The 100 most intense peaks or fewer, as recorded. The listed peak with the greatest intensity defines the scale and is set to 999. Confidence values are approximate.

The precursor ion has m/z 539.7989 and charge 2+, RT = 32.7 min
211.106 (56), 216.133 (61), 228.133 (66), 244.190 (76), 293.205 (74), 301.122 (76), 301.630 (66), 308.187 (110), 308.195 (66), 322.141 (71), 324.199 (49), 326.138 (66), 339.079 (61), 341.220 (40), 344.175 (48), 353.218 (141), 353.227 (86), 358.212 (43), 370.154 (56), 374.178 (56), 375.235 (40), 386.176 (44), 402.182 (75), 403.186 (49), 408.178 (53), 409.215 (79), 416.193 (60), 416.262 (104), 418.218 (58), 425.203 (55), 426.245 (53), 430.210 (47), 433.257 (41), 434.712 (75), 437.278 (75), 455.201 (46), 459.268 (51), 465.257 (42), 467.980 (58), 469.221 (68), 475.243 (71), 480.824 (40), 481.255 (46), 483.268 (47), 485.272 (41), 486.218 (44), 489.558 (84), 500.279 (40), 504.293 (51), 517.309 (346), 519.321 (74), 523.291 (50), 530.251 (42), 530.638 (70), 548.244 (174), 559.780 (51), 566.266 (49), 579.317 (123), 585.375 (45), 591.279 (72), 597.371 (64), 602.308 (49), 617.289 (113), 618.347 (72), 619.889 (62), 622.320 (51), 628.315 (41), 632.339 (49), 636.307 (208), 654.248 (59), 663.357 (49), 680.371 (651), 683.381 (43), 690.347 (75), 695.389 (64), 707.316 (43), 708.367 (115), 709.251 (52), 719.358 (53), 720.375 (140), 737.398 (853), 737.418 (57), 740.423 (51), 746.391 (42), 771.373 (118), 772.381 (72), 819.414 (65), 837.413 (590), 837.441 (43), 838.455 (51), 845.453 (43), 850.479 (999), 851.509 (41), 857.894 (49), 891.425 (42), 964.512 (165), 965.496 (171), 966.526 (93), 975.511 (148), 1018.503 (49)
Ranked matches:
1) LN[+0.9840]LGYTIQR	probable
2) LNLGYTIQR via the M+1 peak	outside chance
Either deamidation, or the instrument picked a heavier isotope.
Modifications: deamidation on N2
Precursor error: +1.3 ppm
Share of listed intensity explained: 35%
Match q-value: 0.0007
Observed mass: 1077.583 Da
Fragment assignments for the first candidate: 416.262 y3, 517.309 y4, 680.371 y5, 737.398 y6, 850.479 y7, 965.496 y8, 500.279 y4-NH3, 720.375 y6-NH3, 211.106 b2-H2O, 322.141 int(GYT)

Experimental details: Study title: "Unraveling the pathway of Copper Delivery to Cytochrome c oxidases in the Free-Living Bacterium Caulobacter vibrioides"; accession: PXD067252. Biological source: Caulobacter vibrioides NA1000. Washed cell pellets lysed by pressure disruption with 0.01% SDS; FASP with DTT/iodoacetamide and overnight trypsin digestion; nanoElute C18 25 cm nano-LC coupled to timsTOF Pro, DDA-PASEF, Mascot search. Recorded for this sample: strain: NA1000; material: whole cells. Proteins were proteolysed with trypsin. MS instrument: timsTOF Pro.